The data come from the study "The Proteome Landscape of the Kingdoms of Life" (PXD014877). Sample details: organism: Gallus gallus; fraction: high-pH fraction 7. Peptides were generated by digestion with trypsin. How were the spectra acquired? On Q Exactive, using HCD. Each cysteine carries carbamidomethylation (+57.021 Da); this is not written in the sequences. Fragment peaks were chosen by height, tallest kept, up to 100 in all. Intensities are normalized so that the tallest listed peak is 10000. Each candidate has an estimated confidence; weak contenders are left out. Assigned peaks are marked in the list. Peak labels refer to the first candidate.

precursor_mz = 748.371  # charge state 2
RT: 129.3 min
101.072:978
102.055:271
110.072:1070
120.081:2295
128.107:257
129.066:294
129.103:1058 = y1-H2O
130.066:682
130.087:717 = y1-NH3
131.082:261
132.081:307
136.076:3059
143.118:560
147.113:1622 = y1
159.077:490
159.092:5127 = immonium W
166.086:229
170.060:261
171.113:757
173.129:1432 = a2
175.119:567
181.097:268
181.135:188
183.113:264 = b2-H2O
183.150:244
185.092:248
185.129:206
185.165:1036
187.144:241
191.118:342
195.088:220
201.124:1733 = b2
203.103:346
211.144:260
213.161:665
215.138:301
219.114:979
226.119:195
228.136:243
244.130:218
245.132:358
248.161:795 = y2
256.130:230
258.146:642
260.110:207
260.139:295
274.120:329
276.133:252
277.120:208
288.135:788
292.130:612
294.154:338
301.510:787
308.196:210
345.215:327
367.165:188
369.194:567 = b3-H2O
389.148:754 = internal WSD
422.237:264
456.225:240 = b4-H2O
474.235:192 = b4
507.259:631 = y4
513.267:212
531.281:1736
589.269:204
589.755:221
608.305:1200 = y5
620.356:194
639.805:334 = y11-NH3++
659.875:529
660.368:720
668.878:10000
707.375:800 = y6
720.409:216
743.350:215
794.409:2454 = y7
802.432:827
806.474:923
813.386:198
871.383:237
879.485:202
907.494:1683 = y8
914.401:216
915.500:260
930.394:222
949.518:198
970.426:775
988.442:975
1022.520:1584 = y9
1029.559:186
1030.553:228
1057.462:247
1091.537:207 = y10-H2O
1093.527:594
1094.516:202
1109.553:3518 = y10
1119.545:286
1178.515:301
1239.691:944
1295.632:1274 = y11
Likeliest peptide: VTWSDLSVTCVTK
Match confidence: 90%
Could also be: -
Modifications: only the fixed ones
Formula: C65H106N16O22S
Calculated monoisotopic mass: 1494.7388 Da
Explained intensity: 38%
Bonds covered: 10 of 12
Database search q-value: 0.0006
Neutral mass: 1494.727 Da
Stretches of unproven order: V1-T2, C10-V11
Probable second peptide in the scan: SAPPLNLTGLPGTEK/2 at m/z 747.92, with b2 at 159.077; b3 at 256.130; y5 at 531.281; y8 at 802.432; y10 at 1029.559; y12 at 1239.691